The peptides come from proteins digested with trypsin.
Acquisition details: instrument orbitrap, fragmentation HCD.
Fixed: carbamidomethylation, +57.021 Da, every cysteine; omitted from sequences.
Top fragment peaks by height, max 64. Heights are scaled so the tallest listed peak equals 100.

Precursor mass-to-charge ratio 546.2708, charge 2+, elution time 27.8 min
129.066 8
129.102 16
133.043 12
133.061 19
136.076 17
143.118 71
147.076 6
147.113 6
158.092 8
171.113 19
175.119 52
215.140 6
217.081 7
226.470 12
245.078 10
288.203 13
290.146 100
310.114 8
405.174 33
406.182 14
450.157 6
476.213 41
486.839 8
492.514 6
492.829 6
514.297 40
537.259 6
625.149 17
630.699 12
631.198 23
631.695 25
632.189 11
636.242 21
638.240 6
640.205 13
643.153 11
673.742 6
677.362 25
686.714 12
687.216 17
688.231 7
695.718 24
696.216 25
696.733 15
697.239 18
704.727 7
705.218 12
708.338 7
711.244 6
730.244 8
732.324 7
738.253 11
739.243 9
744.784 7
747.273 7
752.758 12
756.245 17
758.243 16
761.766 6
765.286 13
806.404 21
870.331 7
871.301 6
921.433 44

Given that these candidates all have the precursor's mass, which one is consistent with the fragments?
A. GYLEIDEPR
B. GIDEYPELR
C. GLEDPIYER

The answer is GIDEYPELR, option B.

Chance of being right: 99%
Peaks accounted for: 136.08 immonium Y, 143.12 a2, 158.09 y1-NH3, 171.11 b2, 175.12 y1, 288.20 y2, 514.30 y4, 677.36 y5, 806.40 y6, 921.43 y7